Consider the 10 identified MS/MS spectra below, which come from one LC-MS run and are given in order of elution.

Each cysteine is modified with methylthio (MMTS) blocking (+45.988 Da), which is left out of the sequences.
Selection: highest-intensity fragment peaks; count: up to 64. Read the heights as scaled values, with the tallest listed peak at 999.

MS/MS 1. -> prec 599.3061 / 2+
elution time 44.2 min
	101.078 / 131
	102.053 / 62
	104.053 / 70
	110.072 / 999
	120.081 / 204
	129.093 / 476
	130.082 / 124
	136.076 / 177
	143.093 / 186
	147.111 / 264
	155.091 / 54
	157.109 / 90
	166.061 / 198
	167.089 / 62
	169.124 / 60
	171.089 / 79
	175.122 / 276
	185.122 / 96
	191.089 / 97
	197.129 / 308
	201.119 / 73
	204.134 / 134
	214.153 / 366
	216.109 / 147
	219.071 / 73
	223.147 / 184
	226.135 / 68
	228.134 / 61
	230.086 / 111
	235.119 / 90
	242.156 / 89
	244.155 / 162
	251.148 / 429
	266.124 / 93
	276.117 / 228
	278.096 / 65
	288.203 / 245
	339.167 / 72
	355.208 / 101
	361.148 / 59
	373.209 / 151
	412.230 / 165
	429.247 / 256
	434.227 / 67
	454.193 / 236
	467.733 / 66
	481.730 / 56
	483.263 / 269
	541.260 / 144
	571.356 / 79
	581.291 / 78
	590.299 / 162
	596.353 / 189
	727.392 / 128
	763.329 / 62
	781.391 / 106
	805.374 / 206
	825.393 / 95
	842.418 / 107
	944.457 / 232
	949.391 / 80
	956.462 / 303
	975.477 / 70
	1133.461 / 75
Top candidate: QINDMLAGHAK - 0.99
Matched intensity: 36%; Order taken from the database: Q1-I2, H9-A10
Fragment ions: 104.053 (immonium M); 110.072 (immonium H); 147.111 (y1); 214.153 (a2); 266.124 (internal AGH); 339.167 (b3-NH3); 355.208 (y3); 412.230 (y4); 454.193 (b4-NH3); 481.730 (b9-H2O++); 483.263 (y5); 590.299 (prec-H2O++); 596.353 (y6); 727.392 (y7); 825.393 (b8-H2O); 842.418 (y8); 956.462 (y9)

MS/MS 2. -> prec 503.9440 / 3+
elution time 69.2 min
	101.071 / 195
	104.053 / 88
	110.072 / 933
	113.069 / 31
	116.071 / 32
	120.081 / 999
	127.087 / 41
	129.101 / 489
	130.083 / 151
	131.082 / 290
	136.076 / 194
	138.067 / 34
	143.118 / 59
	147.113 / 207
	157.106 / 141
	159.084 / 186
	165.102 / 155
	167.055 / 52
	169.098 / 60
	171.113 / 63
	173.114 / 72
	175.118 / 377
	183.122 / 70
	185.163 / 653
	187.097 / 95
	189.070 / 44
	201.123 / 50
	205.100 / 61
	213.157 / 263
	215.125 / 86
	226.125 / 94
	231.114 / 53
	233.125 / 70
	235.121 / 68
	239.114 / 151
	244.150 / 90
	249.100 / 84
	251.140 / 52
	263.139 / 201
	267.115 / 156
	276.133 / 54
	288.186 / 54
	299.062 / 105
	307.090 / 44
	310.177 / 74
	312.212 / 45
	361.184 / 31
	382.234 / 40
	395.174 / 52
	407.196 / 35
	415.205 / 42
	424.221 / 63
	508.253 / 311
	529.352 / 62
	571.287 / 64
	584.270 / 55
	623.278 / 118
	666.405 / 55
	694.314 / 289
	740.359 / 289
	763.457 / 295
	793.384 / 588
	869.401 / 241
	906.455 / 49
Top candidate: FQIDDKPHLQIR - 0.90
Matched intensity: 29%; Order taken from the database: F1-Q2, I3-K6, L9-I11
Fragment ions: 101.071 (immonium Q); 110.072 (immonium H); 120.081 (immonium F); 175.118 (y1); 276.133 (b2); 382.234 (y6++); 529.352 (y4); 666.405 (y5); 763.457 (y6)
Probable co-eluting peptide: VIVADFGER/2 at m/z 503.27, with 361.184 (y3); 508.253 (y4); 623.278 (y5); 694.314 (y6); 793.384 (y7)

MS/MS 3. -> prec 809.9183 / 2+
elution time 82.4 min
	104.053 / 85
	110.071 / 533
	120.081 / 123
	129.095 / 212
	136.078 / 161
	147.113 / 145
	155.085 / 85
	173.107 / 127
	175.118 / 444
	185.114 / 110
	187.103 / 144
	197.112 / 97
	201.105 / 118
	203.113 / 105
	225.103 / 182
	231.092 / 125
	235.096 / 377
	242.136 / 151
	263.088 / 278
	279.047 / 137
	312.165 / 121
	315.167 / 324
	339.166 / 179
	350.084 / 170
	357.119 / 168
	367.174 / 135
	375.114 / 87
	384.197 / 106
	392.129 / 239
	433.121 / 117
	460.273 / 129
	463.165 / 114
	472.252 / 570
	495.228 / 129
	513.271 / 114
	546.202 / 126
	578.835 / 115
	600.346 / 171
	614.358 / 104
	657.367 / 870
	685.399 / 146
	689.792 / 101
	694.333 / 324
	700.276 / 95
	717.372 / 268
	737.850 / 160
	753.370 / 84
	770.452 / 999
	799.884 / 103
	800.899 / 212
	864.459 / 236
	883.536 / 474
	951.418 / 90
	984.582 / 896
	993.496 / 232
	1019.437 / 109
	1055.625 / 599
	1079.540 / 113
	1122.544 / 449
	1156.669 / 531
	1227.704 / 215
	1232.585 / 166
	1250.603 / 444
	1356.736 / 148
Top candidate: LCEATATILGKPAER - 0.99
Matched intensity: 51%; Order taken from the database: P12-E14
Fragment ions: 175.118 (y1); 235.096 (a2); 263.088 (b2); 279.047 (internal CE); 350.084 (internal CEA); 392.129 (b3); 463.165 (b4); 472.252 (y4); 546.202 (b5-H2O); 578.835 (y11++); 600.346 (y5); 614.358 (y12++); 657.367 (y6); 753.370 (y14++); 770.452 (y7); 883.536 (y8); 984.582 (y9); 1055.625 (y10); 1156.669 (y11); 1227.704 (y12); 1356.736 (y13)
Probable co-eluting peptide: AASHQEEFGAEALTR/2 at m/z 808.89, with 367.174 (b4); 495.228 (b5); 864.459 (y8); 993.496 (y9); 1122.544 (y10); 1250.603 (y11)

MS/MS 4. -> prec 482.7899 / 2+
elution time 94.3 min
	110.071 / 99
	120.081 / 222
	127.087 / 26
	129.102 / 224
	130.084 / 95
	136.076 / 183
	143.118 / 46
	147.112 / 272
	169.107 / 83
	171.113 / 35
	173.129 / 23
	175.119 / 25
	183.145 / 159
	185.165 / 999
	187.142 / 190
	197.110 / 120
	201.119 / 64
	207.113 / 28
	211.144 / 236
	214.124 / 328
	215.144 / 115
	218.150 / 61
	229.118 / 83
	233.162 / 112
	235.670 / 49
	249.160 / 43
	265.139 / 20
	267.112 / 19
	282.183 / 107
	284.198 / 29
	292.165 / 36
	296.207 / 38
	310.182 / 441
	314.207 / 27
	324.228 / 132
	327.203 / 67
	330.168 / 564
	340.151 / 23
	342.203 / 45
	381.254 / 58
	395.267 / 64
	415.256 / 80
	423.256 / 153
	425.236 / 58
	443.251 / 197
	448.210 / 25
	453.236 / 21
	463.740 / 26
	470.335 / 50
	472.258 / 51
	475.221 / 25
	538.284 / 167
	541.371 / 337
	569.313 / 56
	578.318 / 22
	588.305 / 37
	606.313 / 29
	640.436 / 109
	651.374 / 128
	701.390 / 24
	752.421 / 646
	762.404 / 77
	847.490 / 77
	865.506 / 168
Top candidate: VLTLDLYK - 0.99
Matched intensity: 55%; Order taken from the database: none
Fragment ions: 129.102 (y1-H2O); 130.084 (y1-NH3); 136.076 (immonium Y); 147.112 (y1); 185.165 (a2); 229.118 (internal LD); 292.165 (y2-H2O); 310.182 (y2); 314.207 (b3); 330.168 (internal TLD); 342.203 (internal LDL); 423.256 (y3); 443.251 (internal LTLD); 538.284 (y4); 651.374 (y5); 752.421 (y6); 847.490 (y7-H2O); 865.506 (y7)

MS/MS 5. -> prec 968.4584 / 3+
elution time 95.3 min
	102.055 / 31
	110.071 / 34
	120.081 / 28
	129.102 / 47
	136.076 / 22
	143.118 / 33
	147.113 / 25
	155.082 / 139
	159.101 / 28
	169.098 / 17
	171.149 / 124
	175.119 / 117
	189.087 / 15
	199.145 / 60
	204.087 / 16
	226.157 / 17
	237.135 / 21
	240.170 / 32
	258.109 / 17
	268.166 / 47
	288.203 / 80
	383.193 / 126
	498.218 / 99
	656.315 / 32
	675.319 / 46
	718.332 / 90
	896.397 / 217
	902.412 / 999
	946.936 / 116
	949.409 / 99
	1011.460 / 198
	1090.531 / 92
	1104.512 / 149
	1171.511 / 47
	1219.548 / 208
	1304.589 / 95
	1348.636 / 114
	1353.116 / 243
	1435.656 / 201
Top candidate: VVPGIDDSVETGEAVSEETGEKEEEIR - 0.90
Matched intensity: 81%; Order taken from the database: G4-I5, S8-V9, T11-V15, T19-E25
Fragment ions: 102.055 (immonium E); 155.082 (internal PG); 171.149 (a2); 175.119 (y1); 199.145 (b2); 258.109 (internal GEA); 268.166 (internal PGI); 288.203 (y2); 383.193 (internal PGID); 498.218 (internal PGIDD); 718.332 (y12++); 902.412 (y25+++); 946.936 (y17++); 1011.460 (y18++); 1090.531 (y9); 1104.512 (y20++); 1219.548 (y22++); 1304.589 (y24++); 1348.636 (y11); 1353.116 (y25++); 1435.656 (y12)

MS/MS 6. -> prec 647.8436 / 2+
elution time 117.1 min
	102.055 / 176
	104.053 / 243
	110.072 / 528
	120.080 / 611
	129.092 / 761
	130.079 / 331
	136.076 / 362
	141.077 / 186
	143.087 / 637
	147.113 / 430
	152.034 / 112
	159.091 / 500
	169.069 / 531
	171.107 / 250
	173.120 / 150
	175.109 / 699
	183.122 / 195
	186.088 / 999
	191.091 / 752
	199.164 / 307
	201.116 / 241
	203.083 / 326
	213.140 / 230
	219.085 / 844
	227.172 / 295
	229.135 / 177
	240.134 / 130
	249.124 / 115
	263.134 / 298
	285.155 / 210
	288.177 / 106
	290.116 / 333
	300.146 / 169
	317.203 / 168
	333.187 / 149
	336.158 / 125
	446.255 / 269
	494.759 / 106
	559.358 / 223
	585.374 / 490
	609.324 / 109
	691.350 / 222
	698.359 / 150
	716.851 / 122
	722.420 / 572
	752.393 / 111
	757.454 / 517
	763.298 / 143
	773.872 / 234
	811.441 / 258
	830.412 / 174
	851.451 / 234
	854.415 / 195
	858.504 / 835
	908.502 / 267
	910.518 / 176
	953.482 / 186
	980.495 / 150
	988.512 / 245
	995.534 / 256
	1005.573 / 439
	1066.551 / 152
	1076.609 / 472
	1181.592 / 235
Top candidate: LGESWYLLASR - 0.90
Matched intensity: 14%; Order taken from the database: G2-E3, A9-R11
Fragment ions: 102.055 (immonium E); 136.076 (immonium Y); 159.091 (immonium W); 333.187 (y3); 559.358 (y5); 722.420 (y6); 908.502 (y7); 995.534 (y8); 1181.592 (y10)
Probable co-eluting peptide: GQVLNSDELHELYEGLK/3 at m/z 648.66, with 147.113 (y1); 186.088 (b2); 285.155 (b3); 609.324 (y5); 851.451 (y7); 988.512 (y8)

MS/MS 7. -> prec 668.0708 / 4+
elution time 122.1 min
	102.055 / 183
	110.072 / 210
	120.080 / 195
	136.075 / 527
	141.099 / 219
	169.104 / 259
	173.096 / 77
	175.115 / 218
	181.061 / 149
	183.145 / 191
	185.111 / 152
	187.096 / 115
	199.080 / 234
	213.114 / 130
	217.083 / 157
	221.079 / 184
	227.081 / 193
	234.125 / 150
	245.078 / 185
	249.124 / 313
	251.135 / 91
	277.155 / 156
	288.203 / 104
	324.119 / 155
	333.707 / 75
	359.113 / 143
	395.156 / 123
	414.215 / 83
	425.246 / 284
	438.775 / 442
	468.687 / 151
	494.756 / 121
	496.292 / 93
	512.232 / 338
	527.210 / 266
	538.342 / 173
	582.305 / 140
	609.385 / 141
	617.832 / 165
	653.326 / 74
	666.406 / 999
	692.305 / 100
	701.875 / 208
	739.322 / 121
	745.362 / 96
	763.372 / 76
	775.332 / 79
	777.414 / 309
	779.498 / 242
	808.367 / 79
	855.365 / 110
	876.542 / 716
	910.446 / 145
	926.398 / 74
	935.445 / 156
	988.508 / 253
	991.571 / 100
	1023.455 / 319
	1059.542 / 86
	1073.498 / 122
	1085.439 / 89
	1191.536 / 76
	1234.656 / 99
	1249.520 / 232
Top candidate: EDPAYLHYYDPAGGEDPLGAIHLR - 0.90
Matched intensity: 51%; Order taken from the database: E1-D2, P3-D10, P11-A12, I21-H22, L23-R24
Fragment ions: 102.055 (a1); 110.072 (immonium H); 136.075 (immonium Y); 217.083 (a2); 245.078 (b2); 277.155 (internal YL); 288.203 (y2); 324.119 (b3-H2O); 333.707 (y6++); 395.156 (b4-H2O); 414.215 (internal YLH); 438.775 (y8++); 496.292 (y9++); 527.210 (internal PAGGED); 538.342 (y4); 582.305 (internal PAYLH); 609.385 (y5); 617.832 (y12++); 666.406 (y6); 701.875 (y14++); 775.332 (b14++); 779.498 (y7); 808.367 (b7-H2O); 876.542 (y8); 991.571 (y9); 1191.536 (b22++); 1234.656 (y12); 1249.520 (b10-H2O)

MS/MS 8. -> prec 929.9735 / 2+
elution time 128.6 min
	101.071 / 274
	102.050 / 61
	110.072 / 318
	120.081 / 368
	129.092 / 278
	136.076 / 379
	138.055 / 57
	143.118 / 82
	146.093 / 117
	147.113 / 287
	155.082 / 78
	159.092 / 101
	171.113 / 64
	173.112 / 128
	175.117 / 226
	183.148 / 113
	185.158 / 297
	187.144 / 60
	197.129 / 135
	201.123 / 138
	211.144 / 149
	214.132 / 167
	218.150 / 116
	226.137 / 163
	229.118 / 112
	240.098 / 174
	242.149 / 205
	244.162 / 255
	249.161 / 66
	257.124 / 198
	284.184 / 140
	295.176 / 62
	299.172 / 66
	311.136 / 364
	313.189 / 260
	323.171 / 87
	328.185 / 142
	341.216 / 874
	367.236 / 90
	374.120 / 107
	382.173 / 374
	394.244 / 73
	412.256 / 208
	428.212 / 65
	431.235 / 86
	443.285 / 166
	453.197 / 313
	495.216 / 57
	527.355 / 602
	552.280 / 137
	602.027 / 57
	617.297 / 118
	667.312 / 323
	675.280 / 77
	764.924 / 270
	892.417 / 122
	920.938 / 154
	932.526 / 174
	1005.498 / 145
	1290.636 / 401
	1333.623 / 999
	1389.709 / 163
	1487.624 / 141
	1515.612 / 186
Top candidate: QQAAAVGEVLCTDPLVAK - 0.90
Matched intensity: 32%; Order taken from the database: G7-V9, C11-D13, P14-V16
Fragment ions: 101.071 (a1); 147.113 (y1); 201.123 (y2-NH3); 218.150 (y2); 240.098 (b2-NH3); 242.149 (internal AAV); 257.124 (b2); 299.172 (internal AAVG); 311.136 (b3-NH3); 313.189 (internal AAAV); 382.173 (b4-NH3); 527.355 (y5); 552.280 (b6-NH3); 892.417 (y8); 1005.498 (y9); 1290.636 (y12); 1389.709 (y13)

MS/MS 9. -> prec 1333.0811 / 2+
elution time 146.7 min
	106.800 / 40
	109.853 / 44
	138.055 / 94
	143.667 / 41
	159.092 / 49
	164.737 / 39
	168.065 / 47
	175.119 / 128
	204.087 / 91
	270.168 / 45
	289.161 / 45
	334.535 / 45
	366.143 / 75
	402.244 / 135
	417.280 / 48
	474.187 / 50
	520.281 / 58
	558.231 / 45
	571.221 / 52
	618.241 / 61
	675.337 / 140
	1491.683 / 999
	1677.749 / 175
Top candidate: ANQGPGMSMNWPQFEEWSADLNR - 0.90
Matched intensity: 66%; Order taken from the database: A1-N10, P12-W17, S18-D20
Fragment ions: 159.092 (immonium W); 175.119 (y1); 289.161 (y2); 402.244 (y3); 675.337 (y6); 1491.683 (y12); 1677.749 (y13)

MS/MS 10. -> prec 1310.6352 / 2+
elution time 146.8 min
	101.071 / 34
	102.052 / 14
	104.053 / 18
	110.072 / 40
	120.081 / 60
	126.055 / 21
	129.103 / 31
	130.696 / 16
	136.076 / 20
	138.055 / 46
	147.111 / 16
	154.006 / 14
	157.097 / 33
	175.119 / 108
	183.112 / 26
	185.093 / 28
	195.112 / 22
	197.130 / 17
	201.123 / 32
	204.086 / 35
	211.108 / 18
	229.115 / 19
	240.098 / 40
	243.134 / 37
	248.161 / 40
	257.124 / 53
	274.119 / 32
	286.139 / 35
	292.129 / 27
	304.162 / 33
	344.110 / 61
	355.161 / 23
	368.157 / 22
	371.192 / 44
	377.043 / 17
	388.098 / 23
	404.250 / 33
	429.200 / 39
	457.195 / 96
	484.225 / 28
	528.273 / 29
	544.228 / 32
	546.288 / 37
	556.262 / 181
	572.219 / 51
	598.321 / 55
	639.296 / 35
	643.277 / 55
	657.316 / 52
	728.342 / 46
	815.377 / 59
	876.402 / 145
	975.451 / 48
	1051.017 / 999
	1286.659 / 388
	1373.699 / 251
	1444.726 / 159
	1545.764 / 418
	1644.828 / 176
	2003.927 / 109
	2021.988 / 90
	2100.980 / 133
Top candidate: EVGFSPPCLVTASPITVSNEELER - 0.99
Matched intensity: 72%; Order taken from the database: E1-V2, F4-S5, P6-L9, P14-V17, S18-E20, E21-L22
Fragment ions: 120.081 (immonium F); 129.103 (internal VG-CO); 157.097 (internal VG); 175.119 (y1); 185.093 (internal SP); 195.112 (internal PP); 201.123 (a2); 211.108 (b2-H2O); 229.115 (b2); 243.134 (internal EL); 274.119 (internal GFS-H2O); 286.139 (b3); 292.129 (internal GFS); 304.162 (y2); 344.110 (internal PPC); 457.195 (internal PPCL); 528.273 (y4-H2O); 546.288 (y4); 556.262 (internal PPCLV); 657.316 (y5-H2O); 876.402 (y7); 1051.017 (y19++); 1286.659 (y11); 1373.699 (y12); 1444.726 (y13); 1545.764 (y14); 1644.828 (y15)

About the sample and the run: The sample analysed here came from Gallus gallus. The study asks how chicken astrovirus infection, linked to white chick syndrome, changes the spleen proteome. Twenty-one-day-old specific-pathogen-free White Leghorn chickens were orally infected with the virus or given PBS, and spleens taken 4 days later were compared by label-free quantitative proteomics and integrated with earlier RNA-seq data. Experimental condition: strain: specific-pathogen-free White Leghorn; material: spleen; time: 4 days post-infection. Protease: trypsin. Data acquired on Q Exactive.